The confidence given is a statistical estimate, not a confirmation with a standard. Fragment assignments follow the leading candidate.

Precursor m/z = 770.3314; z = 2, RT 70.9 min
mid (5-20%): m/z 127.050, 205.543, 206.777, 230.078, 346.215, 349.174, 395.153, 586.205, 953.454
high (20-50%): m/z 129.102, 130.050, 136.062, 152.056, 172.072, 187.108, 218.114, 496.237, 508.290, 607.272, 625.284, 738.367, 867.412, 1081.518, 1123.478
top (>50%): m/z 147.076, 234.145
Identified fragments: 234.145 y2 +SK | 349.174 y3 +D | 496.237 y4 +F | 625.284 y5 +E | 738.367 y6 +I | 867.412 y7 +E | 172.072 b2 +GN | 129.102 y1-H2O | 607.272 y5-H2O | 230.078 int DGG
Peptide call: GNDGGNSAEIEFDSK (confidence 0.99)
Monoisotopic mass: 1538.6485 Da
Error: -0.2 ppm
Matched intensity: 35%
Bond coverage: 7 of 14
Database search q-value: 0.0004
Protein match: GPI anchored protein, putative (AFUA_4G09600, Q4WPK6)
Location: 508-522
Termini: one end was not made by the enzyme
Residues whose order the peaks leave open: G1-N2, D3-A8, S14-K15

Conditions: Sample details: strain: CEA10; material: resting conidia. The proteins had been digested by trypsin. Instrument = Q Exactive.